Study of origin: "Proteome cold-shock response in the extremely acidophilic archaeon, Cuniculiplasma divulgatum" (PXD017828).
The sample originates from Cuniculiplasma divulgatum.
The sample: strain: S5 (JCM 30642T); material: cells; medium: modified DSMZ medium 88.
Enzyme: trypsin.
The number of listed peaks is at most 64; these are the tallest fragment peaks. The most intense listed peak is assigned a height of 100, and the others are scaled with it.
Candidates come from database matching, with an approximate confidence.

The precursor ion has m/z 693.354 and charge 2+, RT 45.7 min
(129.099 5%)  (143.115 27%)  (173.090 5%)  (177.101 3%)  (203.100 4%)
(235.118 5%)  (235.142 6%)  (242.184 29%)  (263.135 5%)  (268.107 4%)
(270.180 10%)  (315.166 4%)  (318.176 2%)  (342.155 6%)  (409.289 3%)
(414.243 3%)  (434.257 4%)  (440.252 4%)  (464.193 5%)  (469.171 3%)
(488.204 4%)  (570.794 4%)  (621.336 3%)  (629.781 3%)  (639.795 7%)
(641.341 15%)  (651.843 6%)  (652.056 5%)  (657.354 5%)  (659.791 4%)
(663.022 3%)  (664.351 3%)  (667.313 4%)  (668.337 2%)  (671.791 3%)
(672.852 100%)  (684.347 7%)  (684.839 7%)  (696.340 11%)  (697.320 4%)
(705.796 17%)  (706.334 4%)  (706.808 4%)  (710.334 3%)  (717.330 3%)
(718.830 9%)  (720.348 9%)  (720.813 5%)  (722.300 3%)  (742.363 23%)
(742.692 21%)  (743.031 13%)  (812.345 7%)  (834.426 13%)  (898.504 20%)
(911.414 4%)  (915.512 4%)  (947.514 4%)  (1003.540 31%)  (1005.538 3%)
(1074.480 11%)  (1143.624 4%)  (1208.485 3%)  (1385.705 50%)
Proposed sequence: SNANTPEEAIIAR
Probability correct: 0.60
Other candidates: none of these (0.40)
Observed mass: 1384.693 Da
Peak identities:
488.20,b5
684.35,precursor-H2O++
684.84,precursor-NH3++
898.50,y8
1385.71,precursor